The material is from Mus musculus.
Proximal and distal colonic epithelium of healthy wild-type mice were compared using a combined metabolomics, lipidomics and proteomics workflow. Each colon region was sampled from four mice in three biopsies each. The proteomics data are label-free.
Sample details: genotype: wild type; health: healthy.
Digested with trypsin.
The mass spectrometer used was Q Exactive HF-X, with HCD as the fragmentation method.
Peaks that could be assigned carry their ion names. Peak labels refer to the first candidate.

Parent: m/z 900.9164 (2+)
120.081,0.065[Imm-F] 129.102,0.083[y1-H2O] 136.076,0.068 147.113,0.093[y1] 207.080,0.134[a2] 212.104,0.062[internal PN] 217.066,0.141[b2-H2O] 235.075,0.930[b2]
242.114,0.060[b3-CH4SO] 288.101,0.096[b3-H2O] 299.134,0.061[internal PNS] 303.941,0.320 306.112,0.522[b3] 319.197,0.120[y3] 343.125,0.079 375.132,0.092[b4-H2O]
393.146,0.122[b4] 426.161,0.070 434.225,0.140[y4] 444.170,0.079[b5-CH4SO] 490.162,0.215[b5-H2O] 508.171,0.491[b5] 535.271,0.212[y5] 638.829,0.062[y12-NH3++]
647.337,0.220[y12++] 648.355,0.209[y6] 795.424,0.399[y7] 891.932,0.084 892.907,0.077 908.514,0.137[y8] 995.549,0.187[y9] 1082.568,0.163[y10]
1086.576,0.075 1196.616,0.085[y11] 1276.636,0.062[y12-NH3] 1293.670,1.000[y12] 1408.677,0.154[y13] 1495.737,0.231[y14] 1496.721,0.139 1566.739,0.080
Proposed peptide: M(+15.99)SASDPNSSIFLTDTAK
Confidence: almost certain, 99%
Modified residues: oxidation on M1 | Formula: C75H121N19O30S | Precursor mass error: -3.6 ppm | Share of listed intensity explained: 87% | Bonds covered: 14 of 16 | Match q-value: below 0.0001 | Precursor neutral mass: 1799.818 Da | Order not shown by the fragments: M1-S2, T15-A16